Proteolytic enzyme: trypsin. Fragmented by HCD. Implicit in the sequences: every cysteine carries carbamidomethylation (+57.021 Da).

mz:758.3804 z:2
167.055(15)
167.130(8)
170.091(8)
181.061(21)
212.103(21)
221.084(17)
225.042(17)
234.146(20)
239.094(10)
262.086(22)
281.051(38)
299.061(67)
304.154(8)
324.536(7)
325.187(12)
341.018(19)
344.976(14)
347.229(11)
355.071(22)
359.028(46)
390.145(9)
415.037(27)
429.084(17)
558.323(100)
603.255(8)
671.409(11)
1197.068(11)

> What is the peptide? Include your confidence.
  NM[Oxidation]QNVQNIPNISK: very strong

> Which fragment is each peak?
y_2: 234.146
b_2: 262.086
internal NIP: 325.187
y_3: 347.229
b_3: 390.145
y_5: 558.323
b_5: 603.255
y_6: 671.409

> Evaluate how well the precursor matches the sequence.
Theoretical m/z 758.3828; mass error -3.2 ppm.

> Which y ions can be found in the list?
y2, y3, y5 and y6.

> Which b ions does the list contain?
b2, b3 and b5.